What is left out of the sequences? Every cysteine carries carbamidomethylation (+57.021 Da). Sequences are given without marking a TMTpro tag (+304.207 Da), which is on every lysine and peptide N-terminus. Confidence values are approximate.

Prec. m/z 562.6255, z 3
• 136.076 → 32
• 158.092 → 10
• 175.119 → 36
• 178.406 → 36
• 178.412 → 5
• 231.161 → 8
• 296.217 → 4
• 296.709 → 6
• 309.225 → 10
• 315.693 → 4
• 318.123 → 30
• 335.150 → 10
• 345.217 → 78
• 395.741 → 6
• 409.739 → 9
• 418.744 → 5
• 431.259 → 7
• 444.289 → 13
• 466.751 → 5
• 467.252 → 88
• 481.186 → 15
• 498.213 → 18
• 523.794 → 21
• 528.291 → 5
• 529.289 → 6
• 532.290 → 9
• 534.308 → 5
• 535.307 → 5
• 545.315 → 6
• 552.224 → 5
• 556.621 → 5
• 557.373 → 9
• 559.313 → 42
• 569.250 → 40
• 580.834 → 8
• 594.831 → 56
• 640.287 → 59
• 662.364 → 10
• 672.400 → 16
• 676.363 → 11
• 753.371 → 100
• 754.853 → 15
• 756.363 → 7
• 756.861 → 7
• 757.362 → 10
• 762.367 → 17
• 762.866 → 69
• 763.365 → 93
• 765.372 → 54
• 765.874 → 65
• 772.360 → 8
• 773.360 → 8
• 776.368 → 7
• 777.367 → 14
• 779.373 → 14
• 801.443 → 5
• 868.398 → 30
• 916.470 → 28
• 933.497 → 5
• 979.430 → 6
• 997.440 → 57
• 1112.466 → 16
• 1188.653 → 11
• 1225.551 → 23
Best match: RLDEDLAAYCR (0.99)
Mods: only the fixed ones
Formula: C65[13C]7H117N19[15N]2O23S
Matched intensity: 62%
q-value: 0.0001
Protein match: 2',3'-cyclic-nucleotide 3'-phosphodiesterase (CNP, P09543)
Residues: 102-112
Species: Homo sapiens
Ion assignments:
• 136.076 → 32 Imm-Y
• 158.092 → 10 y1-NH3
• 175.119 → 36 y1
• 178.406 → 36 ?
• 178.412 → 5 ?
• 231.161 → 8 b1^2+
• 296.217 → 4 ?
• 296.709 → 6 ?
• 309.225 → 10 ?
• 315.693 → 4 ?
• 318.123 → 30 y2-NH3
• 335.150 → 10 y2
• 345.217 → 78 b3^2+
• 395.741 → 6 ?
• 409.739 → 9 b4^2+
• 418.744 → 5 ?
• 431.259 → 7 ?
• 444.289 → 13 ?
• 466.751 → 5 ?
• 467.252 → 88 b5^2+
• 481.186 → 15 y3-NH3
• 498.213 → 18 y3
• 523.794 → 21 b6^2+
• 528.291 → 5 ?
• 529.289 → 6 ?
• 532.290 → 9 ?
• 534.308 → 5 ?
• 535.307 → 5 ?
• 545.315 → 6 ?
• 552.224 → 5 y4-NH3
• 556.621 → 5 p-H2O^3+
• 557.373 → 9 b2-NH3
• 559.313 → 42 b7^2+
• 569.250 → 40 y4
• 580.834 → 8 ?
• 594.831 → 56 b8^2+
• 640.287 → 59 y5
• 662.364 → 10 ?
• 672.400 → 16 b3-NH3
• 676.363 → 11 b9^2+
• 753.371 → 100 y6
• 754.853 → 15 ?
• 756.363 → 7 ?
• 756.861 → 7 ?
• 757.362 → 10 ?
• 762.367 → 17 ?
• 762.866 → 69 ?
• 763.365 → 93 ?
• 765.372 → 54 ?
• 765.874 → 65 ?
• 772.360 → 8 ?
• 773.360 → 8 ?
• 776.368 → 7 ?
• 777.367 → 14 ?
• 779.373 → 14 ?
• 801.443 → 5 b4-NH3
• 868.398 → 30 y7
• 916.470 → 28 b5-NH3
• 933.497 → 5 b5
• 979.430 → 6 y8-H2O
• 997.440 → 57 y8
• 1112.466 → 16 y9
• 1188.653 → 11 b8
• 1225.551 → 23 y10

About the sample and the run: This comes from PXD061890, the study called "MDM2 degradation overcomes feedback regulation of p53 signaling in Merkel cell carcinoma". The biological source of the sample is Homo sapiens. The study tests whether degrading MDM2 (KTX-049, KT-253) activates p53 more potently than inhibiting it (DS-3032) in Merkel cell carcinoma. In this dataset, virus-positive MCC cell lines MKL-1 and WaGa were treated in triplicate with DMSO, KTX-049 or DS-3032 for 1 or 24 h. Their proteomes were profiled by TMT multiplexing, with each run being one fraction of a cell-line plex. Protein cleavage by trypsin. Which instrument and fragmentation? Orbitrap Fusion Lumos and HCD.